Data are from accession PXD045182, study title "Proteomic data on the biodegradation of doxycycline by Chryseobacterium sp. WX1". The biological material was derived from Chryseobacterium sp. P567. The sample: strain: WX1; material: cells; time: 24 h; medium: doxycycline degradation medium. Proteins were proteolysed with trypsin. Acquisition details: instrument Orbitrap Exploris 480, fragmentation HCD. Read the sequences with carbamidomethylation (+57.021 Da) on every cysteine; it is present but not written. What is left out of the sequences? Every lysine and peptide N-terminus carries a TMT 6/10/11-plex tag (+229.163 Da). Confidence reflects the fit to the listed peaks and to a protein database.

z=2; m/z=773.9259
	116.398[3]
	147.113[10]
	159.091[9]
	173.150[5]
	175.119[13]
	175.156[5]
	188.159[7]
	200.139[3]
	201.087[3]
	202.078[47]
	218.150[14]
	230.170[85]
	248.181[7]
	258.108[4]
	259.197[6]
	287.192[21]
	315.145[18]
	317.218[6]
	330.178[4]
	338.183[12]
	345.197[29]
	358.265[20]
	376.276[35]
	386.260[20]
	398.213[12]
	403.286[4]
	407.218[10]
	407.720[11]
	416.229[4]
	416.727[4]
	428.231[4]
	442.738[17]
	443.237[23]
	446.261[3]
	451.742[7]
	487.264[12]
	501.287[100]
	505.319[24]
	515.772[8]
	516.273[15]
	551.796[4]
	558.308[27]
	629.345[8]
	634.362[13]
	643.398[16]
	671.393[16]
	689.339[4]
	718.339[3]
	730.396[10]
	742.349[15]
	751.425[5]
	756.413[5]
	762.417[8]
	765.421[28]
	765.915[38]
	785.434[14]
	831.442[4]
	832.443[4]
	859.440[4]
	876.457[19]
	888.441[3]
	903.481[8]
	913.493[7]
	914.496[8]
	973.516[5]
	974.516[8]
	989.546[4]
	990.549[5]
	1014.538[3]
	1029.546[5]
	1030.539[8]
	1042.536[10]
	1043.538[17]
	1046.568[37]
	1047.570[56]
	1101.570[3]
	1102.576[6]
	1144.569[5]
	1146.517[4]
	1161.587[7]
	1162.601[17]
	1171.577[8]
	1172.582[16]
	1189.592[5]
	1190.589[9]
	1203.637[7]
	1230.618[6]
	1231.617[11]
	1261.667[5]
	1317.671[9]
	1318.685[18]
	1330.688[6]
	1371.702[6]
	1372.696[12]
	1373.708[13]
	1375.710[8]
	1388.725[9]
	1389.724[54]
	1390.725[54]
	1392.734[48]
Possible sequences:
* GVDGINQEEK (99%)
Modifications: only the fixed ones | Elemental formula: C60[13C]8H113N15[15N]2O23 | Calculated mass: 1545.8404 Da | Mass error: -2.1 ppm | Matched intensity: 39% | Bonds covered: 9 of 9 | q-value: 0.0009 | Order not fixed by the main ion series: none
What each peak is: whole tag 230.17; a1 259.20; b1 287.19; a2 358.27; y1 376.28; b2 386.26; b3 501.29; y2 505.32; b4 558.31; y3 634.36; a5 643.40; b5 671.39; y4 762.42; parent-NH3++ 765.42; b6 785.43; y5-NH3 859.44; y5 876.46; b7 913.49; b7 isotope 914.50; y6 989.55; a8 1014.54; y7-NH3 1029.55; b8 1042.54; y7 1046.57; y8-NH3 1144.57; y8 1161.59; b9 1171.58